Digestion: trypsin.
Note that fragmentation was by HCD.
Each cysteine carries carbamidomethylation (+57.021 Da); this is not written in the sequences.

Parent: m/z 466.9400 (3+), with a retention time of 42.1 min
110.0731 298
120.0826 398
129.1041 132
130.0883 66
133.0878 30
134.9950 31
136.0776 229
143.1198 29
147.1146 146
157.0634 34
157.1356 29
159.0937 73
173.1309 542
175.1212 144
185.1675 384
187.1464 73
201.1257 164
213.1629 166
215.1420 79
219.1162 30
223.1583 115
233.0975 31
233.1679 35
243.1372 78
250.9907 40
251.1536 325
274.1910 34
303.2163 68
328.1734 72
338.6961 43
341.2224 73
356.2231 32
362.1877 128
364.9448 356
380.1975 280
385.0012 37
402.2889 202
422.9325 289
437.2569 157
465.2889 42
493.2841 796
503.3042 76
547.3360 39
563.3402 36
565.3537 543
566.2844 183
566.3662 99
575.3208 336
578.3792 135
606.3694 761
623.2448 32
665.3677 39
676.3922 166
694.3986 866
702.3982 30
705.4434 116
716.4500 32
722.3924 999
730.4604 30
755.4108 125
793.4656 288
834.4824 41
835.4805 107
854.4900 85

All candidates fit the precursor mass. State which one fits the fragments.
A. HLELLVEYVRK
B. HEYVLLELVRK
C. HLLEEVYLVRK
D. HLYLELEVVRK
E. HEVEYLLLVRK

HLELLVEYVRK, labeled A. Match counts for b and y ions: 12 for A, 4 for B, 5 for C, 4 for D and 3 for E.

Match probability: 0.90
Fragment assignments: H immonium 110.0731, y1-H2O 129.1041, y1-NH3 130.0883, Y immonium 136.0776, y1 147.1146, int LV-CO 185.1675, int LV 213.1629, int LE-CO 215.1420, a2 223.1583, int LE 243.1372, b2 251.1536, y2 303.2163, y5-H2O^2 338.6961, int LEL 356.2231, b3-H2O 362.1877, b3 380.1975, y3 402.2889, a4 465.2889, b4 493.2841, y4 565.3537, b5 606.3694, y5-H2O 676.3922, y5 694.3986, b6 705.4434, y6 793.4656, b7 834.4824